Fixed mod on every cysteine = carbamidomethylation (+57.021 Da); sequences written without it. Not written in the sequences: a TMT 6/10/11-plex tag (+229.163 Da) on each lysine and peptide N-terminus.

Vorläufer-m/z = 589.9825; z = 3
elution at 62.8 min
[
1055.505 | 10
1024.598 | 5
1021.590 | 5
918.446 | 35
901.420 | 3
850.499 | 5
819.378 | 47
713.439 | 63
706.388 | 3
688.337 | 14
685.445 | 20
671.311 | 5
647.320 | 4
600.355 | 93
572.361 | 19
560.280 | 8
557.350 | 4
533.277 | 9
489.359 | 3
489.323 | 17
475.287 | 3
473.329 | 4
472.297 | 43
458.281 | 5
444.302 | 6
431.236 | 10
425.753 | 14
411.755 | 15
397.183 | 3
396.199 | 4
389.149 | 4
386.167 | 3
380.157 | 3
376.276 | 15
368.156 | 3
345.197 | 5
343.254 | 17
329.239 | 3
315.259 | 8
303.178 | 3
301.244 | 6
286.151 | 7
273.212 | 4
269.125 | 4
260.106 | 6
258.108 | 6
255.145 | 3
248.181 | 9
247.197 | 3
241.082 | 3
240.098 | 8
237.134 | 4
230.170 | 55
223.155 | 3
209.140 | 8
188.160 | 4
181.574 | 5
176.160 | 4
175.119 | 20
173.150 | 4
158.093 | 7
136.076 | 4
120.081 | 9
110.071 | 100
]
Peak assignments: H immonium = 110.071, y1-NH3 = 158.093, y1 = 175.119, HV-CO internal = 209.140, intact tag = 230.170, HV internal = 237.134, EQ-H2O internal = 240.098, EQ internal = 258.108, MQ internal = 260.106, y2-NH3 = 286.151, y2 = 303.178, a1 = 315.259, b1 = 343.254, QEQ-H2O internal = 368.156, QEQ internal = 386.167, MQE internal = 389.149, b5²⁺ = 425.753, y3 = 431.236, a2 = 444.302, b2 = 472.297, b6²⁺ = 475.287, y4 = 560.280, a3 = 572.361, b3 = 600.355, y5-NH3 = 671.311, a4 = 685.445, y5 = 688.337, b4 = 713.439, y6 = 819.378, b5 = 850.499, y7-NH3 = 901.420, y7 = 918.446, y8 = 1055.505
Top hit: LEQLHVMQEQQR
Assignment confidence: 99%
Could also be: none
Mods: only the fixed ones
Matched intensity: 79%
Observed mass: 1766.926 Da
Order not shown by the fragments: none

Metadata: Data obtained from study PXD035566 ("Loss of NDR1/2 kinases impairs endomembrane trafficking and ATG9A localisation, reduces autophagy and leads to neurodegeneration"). Source species: Mus musculus. Sample details: strain: C57BL/6J background; material: hippocampus; time: postnatal day 20; extract: total proteome (phospho-enrichment flow-through), high-pH reversed-phase fraction; tmt mix: 5 control and 5 Ndr1/2 double knockout hippocampi; fraction: high-pH fraction 4. The protease used was trypsin. Peptides were fragmented with HCD and the spectra were recorded on Orbitrap Eclipse.